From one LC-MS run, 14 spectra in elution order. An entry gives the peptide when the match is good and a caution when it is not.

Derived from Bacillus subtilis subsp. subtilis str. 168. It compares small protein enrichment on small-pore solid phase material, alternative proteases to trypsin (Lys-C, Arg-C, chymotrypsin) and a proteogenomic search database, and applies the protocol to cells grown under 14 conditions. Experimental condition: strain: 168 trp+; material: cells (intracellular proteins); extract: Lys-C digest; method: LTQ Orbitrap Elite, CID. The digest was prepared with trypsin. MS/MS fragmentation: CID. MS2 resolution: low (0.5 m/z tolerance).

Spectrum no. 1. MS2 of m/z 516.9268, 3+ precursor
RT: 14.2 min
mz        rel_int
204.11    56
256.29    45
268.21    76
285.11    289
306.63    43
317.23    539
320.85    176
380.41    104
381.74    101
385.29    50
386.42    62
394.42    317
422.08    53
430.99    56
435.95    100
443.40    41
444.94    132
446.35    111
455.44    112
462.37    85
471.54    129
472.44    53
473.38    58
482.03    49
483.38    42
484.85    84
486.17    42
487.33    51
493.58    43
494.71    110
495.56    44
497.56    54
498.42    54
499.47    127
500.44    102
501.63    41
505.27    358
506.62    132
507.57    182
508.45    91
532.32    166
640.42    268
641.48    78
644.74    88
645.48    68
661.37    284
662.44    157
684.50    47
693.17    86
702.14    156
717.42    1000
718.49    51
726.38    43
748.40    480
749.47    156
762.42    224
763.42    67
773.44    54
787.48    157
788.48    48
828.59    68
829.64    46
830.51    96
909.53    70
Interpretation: PARSVEFTEEQQK
Conf.: 0.99
Fragment ions: y4 at 532.32, y5 at 661.37, y6 at 762.42, y6++ at 381.74, y7 at 909.53, y7++ at 455.44, y12++ at 726.38, y12+++ at 484.85, b5++ at 256.29, b6 at 640.42, b6++ at 320.85, b7 at 787.48, b7++ at 394.42, b8++ at 444.94, b12++ at 702.14, y7-H2O++ at 446.35, y12-H2O++ at 717.42, b8-H2O++ at 435.95, a5 at 483.38, b6 13C at 641.48, y5 13C at 662.44, y6 13C at 763.42, b7 13C at 788.48

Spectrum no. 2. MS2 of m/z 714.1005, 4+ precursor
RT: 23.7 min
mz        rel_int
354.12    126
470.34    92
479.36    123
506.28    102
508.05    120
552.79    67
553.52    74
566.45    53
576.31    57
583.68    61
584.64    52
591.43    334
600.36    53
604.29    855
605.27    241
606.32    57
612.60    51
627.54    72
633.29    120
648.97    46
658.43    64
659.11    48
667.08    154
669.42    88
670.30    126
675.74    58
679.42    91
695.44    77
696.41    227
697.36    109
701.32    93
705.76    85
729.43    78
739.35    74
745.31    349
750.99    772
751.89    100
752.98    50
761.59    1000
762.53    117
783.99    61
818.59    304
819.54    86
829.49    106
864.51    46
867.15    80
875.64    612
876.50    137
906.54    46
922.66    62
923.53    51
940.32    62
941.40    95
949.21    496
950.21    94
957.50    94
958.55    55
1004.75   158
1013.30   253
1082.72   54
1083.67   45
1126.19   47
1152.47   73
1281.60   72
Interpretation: HGYFVPQQFNNPSNPE[Carbamidomethyl]IHRQTTGK
Conf.: 0.50
Other possibilities: HGYFVPQQFNNPSNPEIH[Carbamidomethyl]RQTTGK (confidence 0.15)
Fragment ions for the first candidate: y11++ at 669.42, y13++ at 761.59, y13+++ at 508.05, y14++ at 818.59, y15++ at 875.64, y16++ at 949.21, y16+++ at 633.29, y17++ at 1013.30, y19+++ at 750.99, b5 at 604.29, b6 at 701.32, b7 at 829.49, b8++ at 479.36, b9++ at 552.79, b11++ at 667.08, b15++ at 864.51, b18++ at 1082.72, y8-H2O at 922.66, a5 at 576.31, b8 or b16++ at 957.50, b5 13C at 605.27

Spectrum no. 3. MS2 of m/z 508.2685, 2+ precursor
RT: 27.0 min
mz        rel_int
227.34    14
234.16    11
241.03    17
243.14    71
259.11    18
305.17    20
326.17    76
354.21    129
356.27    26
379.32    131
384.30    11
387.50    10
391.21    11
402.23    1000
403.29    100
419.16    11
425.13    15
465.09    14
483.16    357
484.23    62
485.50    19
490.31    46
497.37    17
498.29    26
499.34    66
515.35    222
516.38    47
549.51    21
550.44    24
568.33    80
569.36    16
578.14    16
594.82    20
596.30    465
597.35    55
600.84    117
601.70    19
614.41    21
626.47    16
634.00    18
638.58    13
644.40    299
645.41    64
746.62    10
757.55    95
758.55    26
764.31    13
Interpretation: EEIEIPASK
Conf.: 0.99
Fragment ions: y4 at 402.23, y5 at 515.35, y6 at 644.40, y7 at 757.55, y7++ at 379.32, b5 at 614.41, y5-NH3 at 498.29, b3-H2O at 354.21, b4-H2O at 483.16, b5-H2O at 596.30, prec-H2O++ at 499.34, y4 13C at 403.29, y5 13C at 516.38, y6 13C at 645.41, y7 13C at 758.55

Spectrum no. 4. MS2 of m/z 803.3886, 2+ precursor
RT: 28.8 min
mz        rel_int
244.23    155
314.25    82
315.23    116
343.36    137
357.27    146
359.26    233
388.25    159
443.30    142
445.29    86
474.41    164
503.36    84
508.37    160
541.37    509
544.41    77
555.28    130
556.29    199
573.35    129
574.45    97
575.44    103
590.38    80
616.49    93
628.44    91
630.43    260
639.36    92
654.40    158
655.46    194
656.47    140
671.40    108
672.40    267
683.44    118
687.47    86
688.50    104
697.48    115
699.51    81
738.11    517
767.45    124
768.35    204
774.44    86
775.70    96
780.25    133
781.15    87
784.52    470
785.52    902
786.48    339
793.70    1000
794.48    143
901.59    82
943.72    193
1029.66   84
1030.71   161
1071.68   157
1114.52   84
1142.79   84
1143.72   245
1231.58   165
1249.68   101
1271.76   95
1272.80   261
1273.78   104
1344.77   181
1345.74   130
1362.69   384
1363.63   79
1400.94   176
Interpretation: ENYQQEDGSVVIPK
Conf.: 0.98
Fragment ions: y3 at 357.27, y5 at 555.28, y7 at 699.51, y9 at 943.72, y10 at 1071.68, b11 at 1249.68, b6-H2O at 774.44, b11-H2O at 1231.58, y2 or b2 at 244.23, b12-H2O or y12-H2O at 1344.77, y12 or b12 at 1362.69

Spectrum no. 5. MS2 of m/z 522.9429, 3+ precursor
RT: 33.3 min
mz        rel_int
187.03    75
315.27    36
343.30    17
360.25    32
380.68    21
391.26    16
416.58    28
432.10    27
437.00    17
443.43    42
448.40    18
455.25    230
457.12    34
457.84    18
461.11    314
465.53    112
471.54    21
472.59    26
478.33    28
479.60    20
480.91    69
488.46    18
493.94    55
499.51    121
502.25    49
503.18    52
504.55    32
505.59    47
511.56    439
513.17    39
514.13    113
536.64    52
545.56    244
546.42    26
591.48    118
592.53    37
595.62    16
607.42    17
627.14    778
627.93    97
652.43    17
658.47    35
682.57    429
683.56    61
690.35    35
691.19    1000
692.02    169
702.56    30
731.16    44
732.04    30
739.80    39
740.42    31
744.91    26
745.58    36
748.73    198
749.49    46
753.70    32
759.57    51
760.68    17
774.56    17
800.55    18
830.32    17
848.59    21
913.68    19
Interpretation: ADQYEQLKPSFIK
Conf.: 0.99
Fragment ions: y5 at 591.48, y6++ at 360.25, y8++ at 480.91, y9++ at 545.56, y10++ at 627.14, y11++ at 691.19, y12++ at 748.73, y12+++ at 499.51, b2 at 187.03, b4 at 478.33, y11-H2O+++ or y11-NH3+++ at 455.25, y11+++ or b4-NH3 at 461.11, y5 13C at 592.53

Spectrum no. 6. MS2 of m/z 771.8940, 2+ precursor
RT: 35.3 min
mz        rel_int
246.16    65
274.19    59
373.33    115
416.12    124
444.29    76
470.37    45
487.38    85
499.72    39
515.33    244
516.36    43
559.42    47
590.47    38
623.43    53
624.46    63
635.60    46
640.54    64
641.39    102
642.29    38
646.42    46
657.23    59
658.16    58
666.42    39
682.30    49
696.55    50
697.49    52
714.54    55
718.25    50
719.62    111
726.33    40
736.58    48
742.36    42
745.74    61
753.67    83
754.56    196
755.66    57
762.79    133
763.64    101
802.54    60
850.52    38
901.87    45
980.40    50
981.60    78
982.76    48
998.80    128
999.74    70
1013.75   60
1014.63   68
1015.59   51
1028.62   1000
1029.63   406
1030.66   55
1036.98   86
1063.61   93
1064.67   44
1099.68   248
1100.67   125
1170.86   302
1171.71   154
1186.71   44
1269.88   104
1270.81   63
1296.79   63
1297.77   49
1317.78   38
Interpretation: C[Carbamidomethyl]LVAAPEGVEELQK
Conf.: 0.99
Fragment ions: y5 at 646.42, y7 at 802.54, y9 at 1028.62, y10 at 1099.68, y11 at 1170.86, y12 at 1269.88, y12++ at 635.60, b2 at 274.19, b3 at 373.33, b4 at 444.29, b5 at 515.33, a2 at 246.16, a5 at 487.38, prec-H2O++ at 762.79, b5 13C at 516.36, y9 13C at 1029.63, y10 13C at 1100.67, y11 13C at 1171.71, y12 13C at 1270.81

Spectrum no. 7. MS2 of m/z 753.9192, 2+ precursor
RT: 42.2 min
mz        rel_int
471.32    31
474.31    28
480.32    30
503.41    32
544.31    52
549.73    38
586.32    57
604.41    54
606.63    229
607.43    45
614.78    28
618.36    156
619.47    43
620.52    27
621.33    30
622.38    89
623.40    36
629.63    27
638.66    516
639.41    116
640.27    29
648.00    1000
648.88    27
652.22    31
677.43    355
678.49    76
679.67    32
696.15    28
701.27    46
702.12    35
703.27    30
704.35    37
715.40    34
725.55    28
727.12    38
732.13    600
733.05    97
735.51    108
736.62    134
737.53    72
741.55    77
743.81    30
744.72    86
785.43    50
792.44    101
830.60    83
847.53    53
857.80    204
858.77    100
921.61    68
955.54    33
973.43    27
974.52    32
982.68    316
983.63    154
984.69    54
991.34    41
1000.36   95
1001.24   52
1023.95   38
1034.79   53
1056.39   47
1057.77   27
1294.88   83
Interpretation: VLPYLEN[Deamidated]GIGFRK
Conf.: 0.98
Fragment ions: y6 at 677.43, y7 at 792.44, y8 at 921.61, y11 at 1294.88, y11++ at 648.00, b5 at 586.32, b6 at 715.40, b7 at 830.60, b9 at 1000.36, b10 at 1057.77, b9-H2O at 982.68, prec-H2O++ at 744.72, y6 13C at 678.49, b9-H2O 13C at 983.63, b9 13C at 1001.24

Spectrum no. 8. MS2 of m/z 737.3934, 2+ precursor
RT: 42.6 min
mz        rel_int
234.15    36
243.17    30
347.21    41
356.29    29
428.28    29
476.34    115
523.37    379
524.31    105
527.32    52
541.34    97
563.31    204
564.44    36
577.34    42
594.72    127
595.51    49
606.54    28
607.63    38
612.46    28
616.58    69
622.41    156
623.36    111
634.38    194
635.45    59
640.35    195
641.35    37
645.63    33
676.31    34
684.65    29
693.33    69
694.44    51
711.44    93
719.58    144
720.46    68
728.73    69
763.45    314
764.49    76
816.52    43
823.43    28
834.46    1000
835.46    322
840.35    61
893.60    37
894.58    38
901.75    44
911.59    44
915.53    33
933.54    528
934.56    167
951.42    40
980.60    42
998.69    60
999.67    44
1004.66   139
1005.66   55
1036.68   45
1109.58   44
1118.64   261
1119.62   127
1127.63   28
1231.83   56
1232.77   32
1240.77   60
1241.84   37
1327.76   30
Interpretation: ELINAVAEASELSK
Conf.: 0.99
Fragment ions: y2 at 234.15, y3 at 347.21, y4 at 476.34, y5 at 563.31, y6 at 634.38, y7 at 763.45, y8 at 834.46, y9 at 933.54, y10 at 1004.66, y11 at 1118.64, y12 at 1231.83, b2 at 243.17, b3 at 356.29, b5 at 541.34, b6 at 640.35, b7 at 711.44, b8 at 840.35, b9 at 911.59, b10 at 998.69, b11 at 1127.63, b12 at 1240.77, y8-H2O at 816.52, y9-H2O at 915.53, b5-H2O at 523.37, b6-H2O at 622.41, b8-NH3 at 823.43, b9-H2O at 893.60, b9-NH3 at 894.58, b10-H2O at 980.60, b11-H2O at 1109.58, a6 at 612.46, y5 13C at 564.44, y6 13C at 635.45, b6 13C at 641.35, y7 13C at 764.49, y8 13C at 835.46, y9 13C at 934.56, b10 13C at 999.67, y10 13C at 1005.66, y11 13C at 1119.62, y12 13C at 1232.77, b12 13C at 1241.84

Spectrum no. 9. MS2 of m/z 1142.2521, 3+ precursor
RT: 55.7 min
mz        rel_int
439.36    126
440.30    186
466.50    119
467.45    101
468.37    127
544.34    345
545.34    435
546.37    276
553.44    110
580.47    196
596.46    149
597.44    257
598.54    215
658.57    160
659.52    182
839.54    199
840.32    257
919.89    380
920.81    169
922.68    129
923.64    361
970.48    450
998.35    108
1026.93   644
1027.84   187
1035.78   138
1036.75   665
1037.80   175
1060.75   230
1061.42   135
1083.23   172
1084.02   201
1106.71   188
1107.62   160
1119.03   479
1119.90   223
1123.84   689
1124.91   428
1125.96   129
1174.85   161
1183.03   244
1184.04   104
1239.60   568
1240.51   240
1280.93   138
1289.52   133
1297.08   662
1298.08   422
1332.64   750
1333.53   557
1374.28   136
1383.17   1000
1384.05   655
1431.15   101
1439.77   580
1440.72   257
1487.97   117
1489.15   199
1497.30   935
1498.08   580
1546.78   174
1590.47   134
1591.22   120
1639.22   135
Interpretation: MNSVDLTADLQALLTC[Carbamidomethyl]PNVRHN[Deamidated]LSAAQLTEK
Conf.: 0.45
Other possibilities: MNSVDLTADLQALLTC[Carbamidomethyl]PN[Deamidated]VRHNLSAAQLTEK (confidence 0.40)
Fragment ions for the first candidate: y15++ at 840.32, y16++ at 919.89, y17++ at 970.48, y18++ at 1026.93, y19++ at 1084.02, y20++ at 1119.03, y21++ at 1183.03, y22++ at 1239.60, y23++ at 1297.08, y24++ at 1332.64, y25++ at 1383.17, y26++ at 1439.77, y27++ at 1497.30, y28++ at 1546.78, y29++ at 1590.47, b23++ at 1289.52, y25-H2O++ at 1374.28, b17++ or y25+++ at 922.68, y29+++ or b10 at 1060.75

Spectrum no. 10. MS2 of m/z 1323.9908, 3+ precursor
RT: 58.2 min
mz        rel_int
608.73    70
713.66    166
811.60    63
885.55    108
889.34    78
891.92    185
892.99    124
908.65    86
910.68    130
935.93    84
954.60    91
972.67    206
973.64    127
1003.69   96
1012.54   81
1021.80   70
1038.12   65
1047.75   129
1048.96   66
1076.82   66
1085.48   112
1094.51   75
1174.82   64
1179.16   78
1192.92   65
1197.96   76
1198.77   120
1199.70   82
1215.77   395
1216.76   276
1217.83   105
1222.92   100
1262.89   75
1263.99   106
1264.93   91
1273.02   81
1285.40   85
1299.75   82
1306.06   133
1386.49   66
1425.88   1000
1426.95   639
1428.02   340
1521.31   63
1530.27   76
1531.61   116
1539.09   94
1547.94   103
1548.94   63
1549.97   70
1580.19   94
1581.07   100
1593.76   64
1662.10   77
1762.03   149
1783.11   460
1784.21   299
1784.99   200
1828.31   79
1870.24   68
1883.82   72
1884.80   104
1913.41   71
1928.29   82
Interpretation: LAGTERGVTSPETTFSTC[Carbamidomethyl]FGSPFLPLPAHVYAEMLGK as its M+1 isotope
Conf.: 0.99
Fragment ions: y7 at 811.60, y8 at 910.68, y9 at 1047.75, y11 at 1215.77, y11++ at 608.73, y13 at 1425.88, y13++ at 713.66, y14 at 1539.09, y16 at 1783.11, y17 at 1870.24, y17++ at 935.93, y23++ at 1285.40, y25++ at 1386.49, y29++ at 1593.76, b9 at 885.55, b10 at 972.67, b12 at 1198.77, b13 at 1299.75, b15 at 1547.94, b24++ at 1273.02, b29++ at 1530.27, b30++ at 1580.19, b10-H2O at 954.60, b24-H2O++ at 1263.99, b29-H2O++ at 1521.31, b10 13C at 973.64, b12 13C at 1199.70, y11 13C at 1216.76, y13 13C at 1426.95, b15 13C at 1548.94, y16 13C at 1784.21

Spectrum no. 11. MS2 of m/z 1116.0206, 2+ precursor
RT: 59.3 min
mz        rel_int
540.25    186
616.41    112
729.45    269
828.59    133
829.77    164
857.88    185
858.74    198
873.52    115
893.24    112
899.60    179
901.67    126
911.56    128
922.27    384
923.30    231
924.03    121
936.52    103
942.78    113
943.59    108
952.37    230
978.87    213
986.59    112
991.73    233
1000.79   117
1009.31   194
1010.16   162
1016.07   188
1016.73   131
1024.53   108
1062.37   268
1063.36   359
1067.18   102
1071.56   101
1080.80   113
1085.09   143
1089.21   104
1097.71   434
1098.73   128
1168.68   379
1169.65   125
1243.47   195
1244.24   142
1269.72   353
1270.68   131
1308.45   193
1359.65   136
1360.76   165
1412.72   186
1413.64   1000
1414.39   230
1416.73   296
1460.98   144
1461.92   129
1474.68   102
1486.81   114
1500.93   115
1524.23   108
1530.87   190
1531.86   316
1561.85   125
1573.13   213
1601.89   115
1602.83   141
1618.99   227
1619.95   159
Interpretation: VIDGPFAN[Deamidated]FTGSIEEIDYDK
Conf.: 0.85
Fragment ions: y4 at 540.25, y7 at 911.56, y8 at 1024.53, y10 at 1168.68, y11 at 1269.72, y12 at 1416.73, y13 at 1531.86, y14 at 1602.83, y16++ at 924.03, b10 at 1063.36, b15-NH3 at 1561.85, y10 13C at 1169.65, y11 13C at 1270.68

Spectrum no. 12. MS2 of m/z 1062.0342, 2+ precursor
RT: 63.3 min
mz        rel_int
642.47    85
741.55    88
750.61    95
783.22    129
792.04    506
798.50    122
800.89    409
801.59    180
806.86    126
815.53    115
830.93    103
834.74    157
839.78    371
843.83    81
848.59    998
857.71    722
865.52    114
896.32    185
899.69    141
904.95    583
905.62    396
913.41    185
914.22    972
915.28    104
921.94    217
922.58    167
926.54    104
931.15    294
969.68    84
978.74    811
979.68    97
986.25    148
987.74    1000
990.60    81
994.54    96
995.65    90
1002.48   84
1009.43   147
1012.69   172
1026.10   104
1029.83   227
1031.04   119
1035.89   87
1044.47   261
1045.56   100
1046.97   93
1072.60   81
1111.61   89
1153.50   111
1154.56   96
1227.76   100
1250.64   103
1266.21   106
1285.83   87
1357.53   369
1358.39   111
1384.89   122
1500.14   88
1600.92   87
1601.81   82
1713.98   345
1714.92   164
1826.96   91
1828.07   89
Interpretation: TINEAIQELKDEDTLLFM
Conf.: 0.98
Fragment ions: y9 at 1111.61, b6 at 642.47, b8 at 899.69, b9 at 1012.69, b12 at 1384.89, b13++ at 750.61, b14 at 1600.92, b14++ at 800.89, b15 at 1713.98, b15++ at 857.71, b16 at 1826.96, b16++ at 914.22, b17++ at 987.74, b9-H2O at 994.54, y12++ or b13-H2O++ at 741.55, b14 13C at 1601.81, b15 13C at 1714.92, b16 13C at 1828.07

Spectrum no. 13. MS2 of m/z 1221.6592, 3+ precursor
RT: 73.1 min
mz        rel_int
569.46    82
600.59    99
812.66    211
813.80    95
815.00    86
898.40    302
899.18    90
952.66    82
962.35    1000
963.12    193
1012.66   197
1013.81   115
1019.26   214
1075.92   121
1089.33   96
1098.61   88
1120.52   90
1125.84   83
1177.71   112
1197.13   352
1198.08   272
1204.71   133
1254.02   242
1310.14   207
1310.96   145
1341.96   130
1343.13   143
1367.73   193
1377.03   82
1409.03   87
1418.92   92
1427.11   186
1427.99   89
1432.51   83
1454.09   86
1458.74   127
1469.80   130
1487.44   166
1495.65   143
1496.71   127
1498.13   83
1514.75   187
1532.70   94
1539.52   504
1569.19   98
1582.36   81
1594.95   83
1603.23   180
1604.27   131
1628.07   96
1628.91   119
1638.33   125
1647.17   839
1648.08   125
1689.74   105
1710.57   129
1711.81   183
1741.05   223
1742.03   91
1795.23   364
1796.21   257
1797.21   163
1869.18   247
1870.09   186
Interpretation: NASVSQSQQDLIDQLLKPEVQESLTVLVDQLPK
Conf.: 0.99
Fragment ions: y5 at 600.59, y7 at 812.66, y9 at 1012.66, y10 at 1125.84, y12 at 1341.96, y13 at 1469.80, y14 at 1569.19, y16 at 1795.23, y16++ at 898.40, y17++ at 962.35, y21++ at 1197.13, y23++ at 1310.14, y26++ at 1495.65, y28++ at 1603.23, b14 at 1514.75, b15 at 1628.07, b16 at 1741.05, b17 at 1869.18, b25++ at 1377.03, b28++ at 1532.70, b31++ at 1710.57, b6-H2O at 569.46, y24++ or b25-H2O++ at 1367.73, y7 13C at 813.80, y9 13C at 1013.81, b15 13C at 1628.91, b16 13C at 1742.03, y16 13C at 1796.21, b17 13C at 1870.09

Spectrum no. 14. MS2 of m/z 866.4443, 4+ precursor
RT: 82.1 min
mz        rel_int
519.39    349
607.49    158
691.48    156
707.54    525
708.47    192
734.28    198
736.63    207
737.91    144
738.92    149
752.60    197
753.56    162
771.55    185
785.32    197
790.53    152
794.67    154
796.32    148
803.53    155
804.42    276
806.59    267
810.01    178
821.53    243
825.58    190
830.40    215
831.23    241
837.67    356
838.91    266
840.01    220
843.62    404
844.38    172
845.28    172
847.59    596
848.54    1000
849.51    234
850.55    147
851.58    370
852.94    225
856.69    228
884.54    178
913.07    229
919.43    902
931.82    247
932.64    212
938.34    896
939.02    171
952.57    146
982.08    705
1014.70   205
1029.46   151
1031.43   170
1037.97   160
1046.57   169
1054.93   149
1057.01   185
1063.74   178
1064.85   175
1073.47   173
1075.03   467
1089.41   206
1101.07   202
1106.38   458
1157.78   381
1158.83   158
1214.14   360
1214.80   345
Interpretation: VRGMDIVIVTTANTDEEARELLTQ[Deamidated]VGMPFQK
Conf.: 0.20
Other possibilities: VRGMDIVIVTTANTDEEAR[Deamidated]ELLTQVGMPFQK (confidence 0.05)
Fragment ions for the first candidate: y4 at 519.39, y6 at 707.54, y7 at 806.59, b7 at 771.55, b8 at 884.54, b21++ at 1157.78, b22++ at 1214.14, b23+++ at 843.62, b30+++ at 1106.38, b14++ or y19+++ at 736.63, y6 13C at 708.47